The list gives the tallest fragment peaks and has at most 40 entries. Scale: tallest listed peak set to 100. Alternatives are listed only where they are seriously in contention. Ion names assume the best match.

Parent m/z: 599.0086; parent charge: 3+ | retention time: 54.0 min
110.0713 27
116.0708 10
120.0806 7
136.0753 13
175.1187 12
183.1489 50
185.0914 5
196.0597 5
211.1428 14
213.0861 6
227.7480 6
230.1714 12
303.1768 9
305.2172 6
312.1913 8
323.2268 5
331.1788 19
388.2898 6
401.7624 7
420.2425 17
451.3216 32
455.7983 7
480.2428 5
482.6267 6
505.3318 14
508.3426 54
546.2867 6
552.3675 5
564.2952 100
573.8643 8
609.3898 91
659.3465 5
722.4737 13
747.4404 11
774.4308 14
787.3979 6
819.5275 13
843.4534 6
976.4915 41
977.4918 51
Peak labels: 451.3216 y1 +K[+304.2071]; 508.3426 y2 +G; 609.3898 y3 +T; 722.4737 y4 +I; 819.5275 y5 +P; 420.2425 b1 +[+304.2071]-D; 564.2952 b3 +SG; 774.4308 b5 +PL; 976.4915 b7 +SD; 546.2867 b3-H2O; 843.4534 b6-H2O; 183.1489 internal-PL-CO; 185.0914 internal-DP-CO; 211.1428 internal-PL; 213.0861 internal-DP; 312.1913 internal-PIT; 305.2172 intact tag; 977.4918 b7 isotope
Rank 1: [+304.2071]-DSGPLSDPITGK[+304.2071] (0.99)
Chemical formula: C66[13C]14H133N15[15N]4O26
Precursor mass error: +1.1 ppm
Intensity explained: 72%
Bonds covered: 8 of 11
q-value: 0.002
Species: Homo sapiens
Order taken from the database: S2-G3, P4-L5, S6-D7

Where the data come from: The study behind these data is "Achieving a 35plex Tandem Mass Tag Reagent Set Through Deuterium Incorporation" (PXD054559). The specimen is from Homo sapiens. The sample: material: cells. Enzyme: trypsin. Fragmentation was done with HCD.